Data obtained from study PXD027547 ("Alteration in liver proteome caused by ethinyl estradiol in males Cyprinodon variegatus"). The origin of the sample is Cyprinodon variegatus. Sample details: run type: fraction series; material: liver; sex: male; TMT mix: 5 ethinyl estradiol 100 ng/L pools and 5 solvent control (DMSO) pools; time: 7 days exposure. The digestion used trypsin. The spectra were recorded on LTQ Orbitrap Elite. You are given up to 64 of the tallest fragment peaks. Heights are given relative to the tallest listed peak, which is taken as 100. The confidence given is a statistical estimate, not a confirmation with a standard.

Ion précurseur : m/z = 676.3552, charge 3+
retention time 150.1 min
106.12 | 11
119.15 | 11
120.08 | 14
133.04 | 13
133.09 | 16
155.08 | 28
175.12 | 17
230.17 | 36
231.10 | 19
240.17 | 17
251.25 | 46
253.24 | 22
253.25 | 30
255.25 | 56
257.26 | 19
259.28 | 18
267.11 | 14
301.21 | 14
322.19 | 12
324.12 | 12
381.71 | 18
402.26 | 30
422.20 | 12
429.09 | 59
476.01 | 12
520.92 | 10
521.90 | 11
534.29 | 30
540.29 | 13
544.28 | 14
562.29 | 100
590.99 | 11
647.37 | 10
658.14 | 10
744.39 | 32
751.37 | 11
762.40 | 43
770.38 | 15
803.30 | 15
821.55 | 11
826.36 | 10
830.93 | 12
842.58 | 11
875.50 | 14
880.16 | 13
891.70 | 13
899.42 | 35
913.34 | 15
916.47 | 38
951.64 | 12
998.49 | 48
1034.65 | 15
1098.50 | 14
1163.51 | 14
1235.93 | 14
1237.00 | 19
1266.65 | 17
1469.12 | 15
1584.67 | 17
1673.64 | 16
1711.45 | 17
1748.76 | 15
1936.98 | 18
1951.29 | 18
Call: [TMT6plex]-ATC[Carbamidomethyl]ISPGIVETEFAFR [very high, 99%]
Formula: C88[13C]4H144N21[15N]O27S; Protein match: Dehydrogenase/reductase SDR family member 11 (A0A3Q2CZZ1); Protein positions: 188-203; Protein's organism: Cyprinodon variegatus; Measured neutral mass: 2026.044 Da
Identified fragments: 120.08 [immonium F]; 133.04 [immonium C(cam)]; 175.12 [y1]; 230.17 [cleaved tag]; 301.21 [b1]; 322.19 [y2]; 402.26 [b2]; 534.29 [a3]; 540.29 [y4]; 544.28 [b3-H2O]; 562.29 [b3]; 744.39 [b5-H2O]; 762.40 [b5]; 770.38 [y6]; 899.42 [y7]; 916.47 [b7]; 998.49 [y8]